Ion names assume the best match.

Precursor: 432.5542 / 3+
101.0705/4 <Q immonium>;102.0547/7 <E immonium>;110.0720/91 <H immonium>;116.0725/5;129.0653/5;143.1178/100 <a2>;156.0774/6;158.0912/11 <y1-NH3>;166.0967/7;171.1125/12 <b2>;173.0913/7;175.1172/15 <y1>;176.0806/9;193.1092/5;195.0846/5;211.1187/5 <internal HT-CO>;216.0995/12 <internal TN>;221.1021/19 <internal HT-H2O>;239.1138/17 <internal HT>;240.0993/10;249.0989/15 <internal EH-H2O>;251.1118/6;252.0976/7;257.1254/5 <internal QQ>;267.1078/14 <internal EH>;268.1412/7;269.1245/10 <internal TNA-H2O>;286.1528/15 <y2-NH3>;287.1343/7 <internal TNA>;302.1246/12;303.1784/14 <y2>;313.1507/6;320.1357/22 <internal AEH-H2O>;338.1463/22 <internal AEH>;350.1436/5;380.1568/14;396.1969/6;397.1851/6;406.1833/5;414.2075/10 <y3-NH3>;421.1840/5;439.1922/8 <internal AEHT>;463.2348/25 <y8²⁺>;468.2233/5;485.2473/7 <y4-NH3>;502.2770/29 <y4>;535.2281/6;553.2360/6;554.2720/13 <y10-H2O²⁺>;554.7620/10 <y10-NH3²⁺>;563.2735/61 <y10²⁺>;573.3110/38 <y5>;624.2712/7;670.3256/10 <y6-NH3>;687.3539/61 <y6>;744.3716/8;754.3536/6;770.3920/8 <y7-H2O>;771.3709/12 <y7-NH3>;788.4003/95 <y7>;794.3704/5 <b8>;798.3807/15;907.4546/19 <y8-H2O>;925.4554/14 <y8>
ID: GIAEHTNAAQQR
Confidence: secure, 99%
Also possible: -
PTMs: none
Calculated mass: 1294.6378 Da
Error: +2.3 ppm
Share of listed intensity explained: 82%
Bond coverage: 8 of 11
Precursor neutral mass: 1294.641 Da
Order not shown by the fragments: G1-I2, A3-E4, A9-Q10

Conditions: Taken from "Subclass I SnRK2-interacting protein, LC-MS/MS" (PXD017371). The sample was obtained from Arabidopsis thaliana. The sample: material: seedlings, GFP immunoprecipitate; extract: anti-GFP co-immunoprecipitation. The peptides result from digestion with trypsin. Instrument for these spectra: TripleTOF 5600.